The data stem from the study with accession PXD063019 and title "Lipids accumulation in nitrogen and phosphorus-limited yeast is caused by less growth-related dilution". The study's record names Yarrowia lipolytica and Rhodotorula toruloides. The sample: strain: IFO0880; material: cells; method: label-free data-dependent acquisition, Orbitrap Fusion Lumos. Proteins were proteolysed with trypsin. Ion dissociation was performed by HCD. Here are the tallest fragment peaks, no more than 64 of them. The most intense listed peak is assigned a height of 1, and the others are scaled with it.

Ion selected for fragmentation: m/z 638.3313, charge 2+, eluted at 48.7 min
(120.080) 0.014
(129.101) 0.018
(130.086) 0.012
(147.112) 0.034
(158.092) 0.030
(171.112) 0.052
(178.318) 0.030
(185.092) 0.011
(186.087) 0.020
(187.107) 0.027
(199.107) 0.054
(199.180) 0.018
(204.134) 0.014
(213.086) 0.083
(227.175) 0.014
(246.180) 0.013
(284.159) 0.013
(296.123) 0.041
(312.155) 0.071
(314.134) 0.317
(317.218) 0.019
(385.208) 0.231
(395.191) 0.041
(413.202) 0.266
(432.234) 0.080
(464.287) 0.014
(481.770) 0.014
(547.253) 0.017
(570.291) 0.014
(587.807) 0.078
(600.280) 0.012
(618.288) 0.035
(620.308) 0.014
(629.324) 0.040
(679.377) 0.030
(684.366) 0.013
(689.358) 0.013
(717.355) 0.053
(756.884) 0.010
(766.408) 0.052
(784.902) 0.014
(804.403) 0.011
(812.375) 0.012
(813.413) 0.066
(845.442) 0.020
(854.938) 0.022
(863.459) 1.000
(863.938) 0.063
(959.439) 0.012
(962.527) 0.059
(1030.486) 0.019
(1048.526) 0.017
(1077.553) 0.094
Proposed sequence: TPDVPSGSAFAVK [99%]
Modifications: none; Precursor mass error: -2.1 ppm; Bonds covered: 10 of 12; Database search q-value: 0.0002
Peaks accounted for:
(120.080) 0.014 "immonium F"
(129.101) 0.018 "y1-H2O"
(130.086) 0.012 "y1-NH3"
(147.112) 0.034 "y1"
(158.092) 0.030 "n/a"
(171.112) 0.052 "a2"
(178.318) 0.030 "n/a"
(185.092) 0.011 "int. PS"
(186.087) 0.020 "n/a"
(187.107) 0.027 "n/a"
(199.107) 0.054 "b2"
(199.180) 0.018 "n/a"
(204.134) 0.014 "n/a"
(213.086) 0.083 "int. PD"
(227.175) 0.014 "n/a"
(246.180) 0.013 "y2"
(284.159) 0.013 "int. VPS"
(296.123) 0.041 "b3-H2O"
(312.155) 0.071 "int. PDV"
(314.134) 0.317 "b3"
(317.218) 0.019 "y3"
(385.208) 0.231 "a4"
(395.191) 0.041 "b4-H2O"
(413.202) 0.266 "b4"
(432.234) 0.080 "y9²⁺"
(464.287) 0.014 "y4"
(481.770) 0.014 "y10²⁺"
(547.253) 0.017 "int. PSGSAF"
(570.291) 0.014 "n/a"
(587.807) 0.078 "y12²⁺"
(600.280) 0.012 "n/a"
(618.288) 0.035 "n/a"
(620.308) 0.014 "n/a"
(629.324) 0.040 "prec-H2O²⁺"
(679.377) 0.030 "y7"
(684.366) 0.013 "n/a"
(689.358) 0.013 "n/a"
(717.355) 0.053 "n/a"
(756.884) 0.010 "n/a"
(766.408) 0.052 "y8"
(784.902) 0.014 "n/a"
(804.403) 0.011 "n/a"
(812.375) 0.012 "b9"
(813.413) 0.066 "n/a"
(845.442) 0.020 "y9-H2O"
(854.938) 0.022 "n/a"
(863.459) 1.000 "y9"
(863.938) 0.063 "n/a"
(959.439) 0.012 "b10"
(962.527) 0.059 "y10"
(1030.486) 0.019 "b11"
(1048.526) 0.017 "n/a"
(1077.553) 0.094 "y11"